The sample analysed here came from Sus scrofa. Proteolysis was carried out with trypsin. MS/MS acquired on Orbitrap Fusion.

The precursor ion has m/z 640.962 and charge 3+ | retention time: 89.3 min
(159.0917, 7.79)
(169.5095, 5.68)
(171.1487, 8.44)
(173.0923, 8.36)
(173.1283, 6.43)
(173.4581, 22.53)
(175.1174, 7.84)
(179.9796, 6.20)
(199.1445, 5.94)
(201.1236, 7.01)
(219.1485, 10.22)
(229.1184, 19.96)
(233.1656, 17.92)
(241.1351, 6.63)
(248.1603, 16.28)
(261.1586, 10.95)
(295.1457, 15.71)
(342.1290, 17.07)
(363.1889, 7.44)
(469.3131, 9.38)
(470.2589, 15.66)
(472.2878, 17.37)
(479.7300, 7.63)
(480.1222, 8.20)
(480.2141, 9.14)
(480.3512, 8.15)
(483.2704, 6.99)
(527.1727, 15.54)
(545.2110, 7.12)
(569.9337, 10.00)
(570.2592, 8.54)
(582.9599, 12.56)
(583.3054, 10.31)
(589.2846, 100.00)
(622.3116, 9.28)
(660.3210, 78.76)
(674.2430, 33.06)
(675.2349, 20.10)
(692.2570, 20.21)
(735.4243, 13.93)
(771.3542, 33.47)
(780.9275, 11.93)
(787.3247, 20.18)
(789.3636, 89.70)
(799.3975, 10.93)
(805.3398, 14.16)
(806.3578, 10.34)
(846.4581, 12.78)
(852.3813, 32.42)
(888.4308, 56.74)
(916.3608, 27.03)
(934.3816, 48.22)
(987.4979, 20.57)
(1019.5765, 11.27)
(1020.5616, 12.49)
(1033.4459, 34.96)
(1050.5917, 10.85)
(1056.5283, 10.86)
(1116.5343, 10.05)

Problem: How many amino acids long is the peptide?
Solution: 17 amino acid residues.

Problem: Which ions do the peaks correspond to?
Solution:
248.1603,y2
363.1889,y3
589.2846,y5
295.1457,y5++
660.3210,y6
789.3636,y7
888.4308,y8
987.4979,y9
1116.5343,y10
692.2570,b6
805.3398,b7
934.3816,b8
1033.4459,b9
173.0923,y3-H2O++
771.3542,y7-H2O
527.1727,b5-H2O
674.2430,b6-H2O
675.2349,b6-NH3
787.3247,b7-H2O
916.3608,b8-H2O
171.1487,int(VV-CO)
199.1445,int(VV)
201.1236,int(EV-CO)
229.1184,int(EV)
233.1656,int(FL-CO)
261.1586,int(FL)
342.1290,int(PED)

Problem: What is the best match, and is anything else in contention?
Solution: EGDDQFLEVVEAPEDTK
Match confidence: high, 99%

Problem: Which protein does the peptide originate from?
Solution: Alpha-1-B glycoprotein (A0A8D1N1G2), residues 156 to 172 (shared; other genes: 3).